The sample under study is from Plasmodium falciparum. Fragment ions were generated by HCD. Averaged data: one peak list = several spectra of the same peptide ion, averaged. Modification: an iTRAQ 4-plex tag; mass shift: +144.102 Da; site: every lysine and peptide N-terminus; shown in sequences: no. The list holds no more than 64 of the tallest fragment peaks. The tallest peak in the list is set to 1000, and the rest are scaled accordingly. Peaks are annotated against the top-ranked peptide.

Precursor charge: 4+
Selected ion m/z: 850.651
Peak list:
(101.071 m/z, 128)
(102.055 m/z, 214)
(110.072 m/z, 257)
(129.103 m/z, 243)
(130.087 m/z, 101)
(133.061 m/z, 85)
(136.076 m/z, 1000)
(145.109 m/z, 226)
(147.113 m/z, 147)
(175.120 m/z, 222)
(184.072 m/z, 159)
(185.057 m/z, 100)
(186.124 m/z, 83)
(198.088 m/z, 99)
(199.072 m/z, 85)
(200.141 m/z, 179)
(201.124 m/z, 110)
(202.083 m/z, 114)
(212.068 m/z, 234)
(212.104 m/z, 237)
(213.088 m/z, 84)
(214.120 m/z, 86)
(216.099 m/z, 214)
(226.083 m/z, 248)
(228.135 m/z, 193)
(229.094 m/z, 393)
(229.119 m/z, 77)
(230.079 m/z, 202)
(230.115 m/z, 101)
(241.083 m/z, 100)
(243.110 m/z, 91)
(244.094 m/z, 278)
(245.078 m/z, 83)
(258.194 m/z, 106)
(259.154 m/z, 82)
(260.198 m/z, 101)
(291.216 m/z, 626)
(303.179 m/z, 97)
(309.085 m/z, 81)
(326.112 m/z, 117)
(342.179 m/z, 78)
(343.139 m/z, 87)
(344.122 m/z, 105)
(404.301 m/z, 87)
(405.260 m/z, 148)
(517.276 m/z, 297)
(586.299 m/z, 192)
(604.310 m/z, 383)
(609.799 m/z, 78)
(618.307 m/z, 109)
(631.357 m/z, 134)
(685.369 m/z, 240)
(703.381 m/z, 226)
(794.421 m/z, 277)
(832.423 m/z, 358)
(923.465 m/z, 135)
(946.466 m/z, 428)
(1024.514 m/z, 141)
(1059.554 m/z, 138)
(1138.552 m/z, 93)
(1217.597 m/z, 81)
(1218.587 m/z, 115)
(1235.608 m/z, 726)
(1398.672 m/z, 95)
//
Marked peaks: 175.120: y1 | 303.179: y2 | 631.357: y5 | 794.421: y6 | 923.465: y7 | 1024.514: y8 | 1138.552: y9 | 1235.608: y10 | 618.307: y10^2 | 1398.672: y11 | 517.276: b4 | 604.310: b5 | 703.381: b6 | 832.423: b7 | 946.466: b8 | 1059.554: b9 | 1217.597: y10-H2O | 1218.587: y10-NH3 | 609.799: y10-NH3^2 | 586.299: b5-H2O | 685.369: b6-H2O | 198.088: int TN-H2O | 200.141: int NI-CO | 201.124: int VE-CO | 212.104: int PN | 216.099: int TN | 226.083: int EN-H2O | 228.135: int NI | 229.094: int NN | 229.119: int VE | 230.115: int QT | 243.110: int NQ | 244.094: int EN | 342.179: int NIN | 343.139: int NNN | 101.071: immonium Q | 102.055: immonium E | 136.076: immonium Y | 145.109: cleaved tag
Call: VTGDSVENINEQTNNNQYPNTEYNTIQR (0.99)
Mods: only the fixed ones; Calculated monoisotopic mass: 3398.5733 Da; Matched intensity: 70%; Bonds covered: 15 of 27